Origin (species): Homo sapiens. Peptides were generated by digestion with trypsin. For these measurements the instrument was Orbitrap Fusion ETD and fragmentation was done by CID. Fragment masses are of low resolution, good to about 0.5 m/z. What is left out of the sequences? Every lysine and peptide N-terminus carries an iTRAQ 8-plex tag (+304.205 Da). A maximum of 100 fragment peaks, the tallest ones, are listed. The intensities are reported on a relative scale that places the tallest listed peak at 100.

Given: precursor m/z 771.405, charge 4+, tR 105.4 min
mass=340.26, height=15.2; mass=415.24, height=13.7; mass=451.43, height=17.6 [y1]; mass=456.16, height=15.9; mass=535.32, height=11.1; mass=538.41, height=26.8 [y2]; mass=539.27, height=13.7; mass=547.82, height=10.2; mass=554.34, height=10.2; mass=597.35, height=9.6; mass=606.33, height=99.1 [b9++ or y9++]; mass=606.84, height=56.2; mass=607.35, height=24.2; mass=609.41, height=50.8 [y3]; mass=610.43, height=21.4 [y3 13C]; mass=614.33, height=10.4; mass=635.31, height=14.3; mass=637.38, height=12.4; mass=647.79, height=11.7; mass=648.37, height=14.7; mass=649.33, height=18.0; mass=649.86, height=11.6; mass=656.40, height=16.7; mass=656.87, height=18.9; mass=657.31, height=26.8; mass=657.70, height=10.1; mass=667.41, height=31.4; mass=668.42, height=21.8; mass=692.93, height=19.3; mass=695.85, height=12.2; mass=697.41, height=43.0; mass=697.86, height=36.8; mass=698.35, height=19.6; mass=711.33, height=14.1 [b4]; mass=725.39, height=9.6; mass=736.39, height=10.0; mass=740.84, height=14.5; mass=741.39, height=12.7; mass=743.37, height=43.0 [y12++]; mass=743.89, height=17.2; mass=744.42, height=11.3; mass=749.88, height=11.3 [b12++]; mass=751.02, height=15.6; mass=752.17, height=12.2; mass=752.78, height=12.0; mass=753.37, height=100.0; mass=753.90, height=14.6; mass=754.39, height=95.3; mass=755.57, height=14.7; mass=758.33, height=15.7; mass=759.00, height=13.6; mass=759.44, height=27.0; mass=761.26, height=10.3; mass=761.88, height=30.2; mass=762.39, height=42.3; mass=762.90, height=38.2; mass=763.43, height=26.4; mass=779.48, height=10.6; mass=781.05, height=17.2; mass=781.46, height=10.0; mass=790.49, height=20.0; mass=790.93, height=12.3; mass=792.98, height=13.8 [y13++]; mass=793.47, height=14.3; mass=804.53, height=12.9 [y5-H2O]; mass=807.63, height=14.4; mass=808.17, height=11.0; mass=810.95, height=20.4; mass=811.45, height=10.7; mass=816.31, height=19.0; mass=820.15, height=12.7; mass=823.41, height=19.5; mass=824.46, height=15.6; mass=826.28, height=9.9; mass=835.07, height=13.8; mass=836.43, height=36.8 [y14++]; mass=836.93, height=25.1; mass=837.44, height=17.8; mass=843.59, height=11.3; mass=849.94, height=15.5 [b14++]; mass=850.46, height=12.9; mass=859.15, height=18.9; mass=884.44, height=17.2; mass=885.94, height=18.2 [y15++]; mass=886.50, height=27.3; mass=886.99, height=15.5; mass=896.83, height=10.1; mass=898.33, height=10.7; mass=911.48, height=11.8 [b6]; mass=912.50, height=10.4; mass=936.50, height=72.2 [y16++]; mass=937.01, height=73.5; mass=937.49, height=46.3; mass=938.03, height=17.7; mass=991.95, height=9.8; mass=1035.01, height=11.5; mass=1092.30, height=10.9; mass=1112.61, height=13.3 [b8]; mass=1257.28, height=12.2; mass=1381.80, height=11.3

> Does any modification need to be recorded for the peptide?
Yep: oxidation on M1.

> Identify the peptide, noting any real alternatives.
1. M[+15.9949]SGDLSSNVTVSVTSSTISSNVASK	0.99

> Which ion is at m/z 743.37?
The ion y12++ accounts for m/z 743.37: the last 12 residues (TSSTISSNVASK), charge 2+.

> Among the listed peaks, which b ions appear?
b4, b6, b8, b12 and b14.

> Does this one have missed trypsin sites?
None present.